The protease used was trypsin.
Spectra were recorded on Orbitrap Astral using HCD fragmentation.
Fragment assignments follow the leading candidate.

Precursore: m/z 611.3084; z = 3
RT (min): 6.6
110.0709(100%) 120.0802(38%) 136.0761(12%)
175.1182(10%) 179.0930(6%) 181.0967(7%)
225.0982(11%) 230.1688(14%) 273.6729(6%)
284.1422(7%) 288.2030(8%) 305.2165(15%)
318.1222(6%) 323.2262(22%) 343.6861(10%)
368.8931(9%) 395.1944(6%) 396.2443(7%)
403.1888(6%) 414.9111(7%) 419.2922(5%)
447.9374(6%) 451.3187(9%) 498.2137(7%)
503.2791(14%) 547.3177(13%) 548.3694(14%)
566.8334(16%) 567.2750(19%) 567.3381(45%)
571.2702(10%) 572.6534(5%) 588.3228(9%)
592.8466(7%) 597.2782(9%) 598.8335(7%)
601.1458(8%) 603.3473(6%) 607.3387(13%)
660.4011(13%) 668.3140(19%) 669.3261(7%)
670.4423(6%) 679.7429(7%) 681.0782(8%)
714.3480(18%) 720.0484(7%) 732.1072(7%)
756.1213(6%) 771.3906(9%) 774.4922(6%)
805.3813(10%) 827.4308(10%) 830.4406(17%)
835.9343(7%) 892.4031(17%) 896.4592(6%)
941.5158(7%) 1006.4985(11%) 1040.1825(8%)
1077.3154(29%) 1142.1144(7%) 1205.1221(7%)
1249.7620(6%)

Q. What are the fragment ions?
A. 175.1182 (y1) | 498.2137 (y3) | 597.2782 (y4) | 668.3140 (y5) | 805.3813 (y6) | 403.1888 (y6++) | 892.4031 (y7) | 567.2750 (b2) | 714.3480 (b3) | 827.4308 (b4) | 318.1222 (y2-NH3) | 503.2791 (b2-CH4SO) | 110.0709 (Imm-H) | 120.0802 (Imm-F) | 136.0761 (Imm-Y)

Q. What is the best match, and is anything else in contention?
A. [TMTpro]-M[Oxidation]DFILSHAVYC[Carbamidomethyl]R
Conf.: very strong, 99%
Close rivals: n/a

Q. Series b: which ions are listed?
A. b2, b3 and b4.

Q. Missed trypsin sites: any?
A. Zero missed sites.

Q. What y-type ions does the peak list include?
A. y1, y3, y4, y5, y6 and y7.

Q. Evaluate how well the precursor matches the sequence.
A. The m/z calculates to 611.3100, so the error is -2.6 ppm.